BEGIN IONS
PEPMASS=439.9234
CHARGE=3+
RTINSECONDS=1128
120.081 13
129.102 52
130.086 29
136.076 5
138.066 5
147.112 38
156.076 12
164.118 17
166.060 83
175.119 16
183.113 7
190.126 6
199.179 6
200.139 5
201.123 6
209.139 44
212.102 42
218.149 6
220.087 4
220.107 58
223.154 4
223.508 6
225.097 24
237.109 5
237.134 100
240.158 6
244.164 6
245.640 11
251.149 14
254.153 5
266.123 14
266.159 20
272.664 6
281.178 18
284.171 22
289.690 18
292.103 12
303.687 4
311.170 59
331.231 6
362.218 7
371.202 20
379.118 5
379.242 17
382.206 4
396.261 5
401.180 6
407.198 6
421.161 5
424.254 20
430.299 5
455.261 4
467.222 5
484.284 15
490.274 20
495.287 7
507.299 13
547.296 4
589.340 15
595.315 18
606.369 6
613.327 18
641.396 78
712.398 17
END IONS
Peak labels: y1-H2O at 129.102 | y1 at 147.112 | y1-NH3 at 130.086 | y2 at 284.171 | b4-NH3 at 490.274 | y2-H2O at 266.159 | y3 at 371.202 | y5 at 613.327 | y5-H2O at 595.315 | y6 at 712.398 | b3 at 379.242 | y4 at 484.284 | b5-NH3 at 589.340 | b4 at 507.299 | b4-NH3²⁺ at 245.640 | b3-NH3 at 362.218 | b3²⁺ at 190.126 | b5 at 606.369 | int. ELSH at 467.222 | b4²⁺ at 254.153 | b5²⁺ at 303.687
Match: KLHQVVELSHK
Certainty: confident
PTMs: none; Molecular formula: C59H100N18O16; Calculated monoisotopic mass: 1316.7565 Da; Intensity explained: 32%; From protein: Mitotic checkpoint serine/threonine-protein kinase BUB1 (Bub1, O08901); Observed mass: 1316.748 Da; Order not shown by the fragments: K1-H3

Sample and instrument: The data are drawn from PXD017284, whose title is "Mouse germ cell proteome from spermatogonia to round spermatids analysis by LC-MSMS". Sample from Mus musculus. The sample: material: male germ cells; fraction: fraction 4. Digestion protease: trypsin. How were the spectra acquired? On Q Exactive HF, using HCD.